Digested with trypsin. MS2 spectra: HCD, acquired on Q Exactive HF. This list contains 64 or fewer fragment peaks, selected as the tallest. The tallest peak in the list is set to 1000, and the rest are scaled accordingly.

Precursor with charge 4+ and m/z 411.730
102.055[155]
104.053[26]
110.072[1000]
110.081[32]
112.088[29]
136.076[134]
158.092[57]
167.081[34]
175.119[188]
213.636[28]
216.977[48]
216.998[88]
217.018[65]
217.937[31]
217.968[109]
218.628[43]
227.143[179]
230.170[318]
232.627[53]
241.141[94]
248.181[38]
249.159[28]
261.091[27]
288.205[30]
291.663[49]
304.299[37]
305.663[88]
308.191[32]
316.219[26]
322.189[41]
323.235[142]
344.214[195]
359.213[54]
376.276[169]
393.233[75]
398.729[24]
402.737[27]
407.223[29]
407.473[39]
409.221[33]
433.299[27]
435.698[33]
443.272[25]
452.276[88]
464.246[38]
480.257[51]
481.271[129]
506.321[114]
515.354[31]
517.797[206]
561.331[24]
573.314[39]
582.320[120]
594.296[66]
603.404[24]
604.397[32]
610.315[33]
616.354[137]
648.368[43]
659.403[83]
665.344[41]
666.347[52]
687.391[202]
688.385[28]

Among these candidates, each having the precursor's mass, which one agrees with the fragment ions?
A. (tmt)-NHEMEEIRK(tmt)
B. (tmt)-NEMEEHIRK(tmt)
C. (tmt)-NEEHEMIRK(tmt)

Answer: A
Ion types: b and y; matched: 11 for A, 3 for B and 3 for C.

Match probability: 99%
Fragment ions: 102.055 imm E, 104.053 imm M, 110.072 imm H, 112.088 imm R-NH3, 230.170 cleaved tag, 232.627 b2-NH3 2+, 241.141 b2 2+, 261.091 internal EM, 291.663 y7 4+, 305.663 b3 2+, 316.219 a1, 323.235 y3 2+, 344.214 b1, 376.276 y1, 407.223 p-H2O 4+, 407.473 p-NH3 4+, 435.698 b5 2+, 443.272 y5-H2O 2+, 452.276 y5 2+, 464.246 b2-NH3, 481.271 b2, 515.354 y2-NH3, 517.797 y6 2+, 573.314 y7-H2O 2+, 582.320 y7 2+, 610.315 b3